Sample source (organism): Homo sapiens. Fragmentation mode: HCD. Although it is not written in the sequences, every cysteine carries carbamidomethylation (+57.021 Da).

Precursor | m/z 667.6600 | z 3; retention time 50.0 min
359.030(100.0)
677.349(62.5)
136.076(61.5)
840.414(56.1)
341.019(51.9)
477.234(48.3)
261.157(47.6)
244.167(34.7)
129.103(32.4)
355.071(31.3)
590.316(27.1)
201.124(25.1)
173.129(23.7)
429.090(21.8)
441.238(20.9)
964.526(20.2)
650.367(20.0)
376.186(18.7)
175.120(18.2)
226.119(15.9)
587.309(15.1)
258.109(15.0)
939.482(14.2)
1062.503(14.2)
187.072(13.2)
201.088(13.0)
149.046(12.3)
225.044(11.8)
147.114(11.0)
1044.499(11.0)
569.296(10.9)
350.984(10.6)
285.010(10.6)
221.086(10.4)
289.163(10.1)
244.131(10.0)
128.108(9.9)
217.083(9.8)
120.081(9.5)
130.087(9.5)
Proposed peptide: VTDTGLTSSAEVYSITDNK, probability 99%
Precursor error: -0.2 ppm; Explained intensity: 54%; Backbone bonds with an ion: 10 of 18; Taxon: Homo sapiens; Order not fixed by the main ion series: V1-T2, D3-L6, T7-E11
What each peak is:
m/z 129.103: y1-H2O
m/z 130.087: y1-NH3
m/z 136.076: immonium Y
m/z 147.114: y1
m/z 173.129: a2
m/z 201.088: internal AE
m/z 201.124: b2
m/z 217.083: internal TD
m/z 244.131: y2-NH3
m/z 261.157: y2
m/z 376.186: y3
m/z 477.234: y4
m/z 569.296: b6-H2O
m/z 587.309: b6
m/z 590.316: y5
m/z 677.349: y6
m/z 840.414: y7
m/z 939.482: y8
m/z 1044.499: b11-H2O
m/z 1062.503: b11
Another precursor seems to contribute: GEALNSIYVVGGR (2+), giving y1 175.120, b2 187.072, b3 258.109, y3 289.163, y6 650.367, y9 964.526